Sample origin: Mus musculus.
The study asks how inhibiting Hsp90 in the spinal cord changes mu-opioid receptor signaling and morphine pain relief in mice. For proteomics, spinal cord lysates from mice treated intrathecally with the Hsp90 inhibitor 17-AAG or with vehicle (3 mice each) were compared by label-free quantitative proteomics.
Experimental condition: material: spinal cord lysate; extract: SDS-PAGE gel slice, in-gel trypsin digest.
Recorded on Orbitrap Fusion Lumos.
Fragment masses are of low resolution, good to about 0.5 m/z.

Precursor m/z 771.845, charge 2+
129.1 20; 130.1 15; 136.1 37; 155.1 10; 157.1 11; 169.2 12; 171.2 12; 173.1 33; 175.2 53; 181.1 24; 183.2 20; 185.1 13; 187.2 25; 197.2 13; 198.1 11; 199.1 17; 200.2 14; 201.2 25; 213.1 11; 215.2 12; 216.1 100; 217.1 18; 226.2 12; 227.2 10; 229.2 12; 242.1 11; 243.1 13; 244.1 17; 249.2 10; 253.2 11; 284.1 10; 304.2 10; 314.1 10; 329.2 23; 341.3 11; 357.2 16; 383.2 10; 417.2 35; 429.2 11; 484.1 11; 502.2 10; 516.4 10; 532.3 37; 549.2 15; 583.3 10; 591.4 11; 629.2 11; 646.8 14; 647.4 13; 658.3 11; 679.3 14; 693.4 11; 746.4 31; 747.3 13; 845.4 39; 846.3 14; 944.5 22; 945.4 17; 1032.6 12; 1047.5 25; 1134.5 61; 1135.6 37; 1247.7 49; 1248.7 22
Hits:
- SQLS[+79.9663]CVVVDDIER (75%)
- S[+79.9663]QLSCVVVDDIER (25%)
The fragments leave the site open.
Measured neutral mass: 1541.675 Da
Annotated peaks (best match):
m/z 157.1: y1-H2O
m/z 175.2: y1
m/z 199.1: b2-NH3
m/z 216.1: b2
m/z 304.2: y2
m/z 329.2: b3
m/z 417.2: y3
m/z 532.3: y4
m/z 647.4: y5
m/z 679.3: y12-H3PO4 2+
m/z 746.4: y6
m/z 747.3: y6 isotope
m/z 845.4: y7
m/z 846.3: y7 isotope
m/z 944.5: y8
m/z 945.4: y8 isotope
m/z 1047.5: y9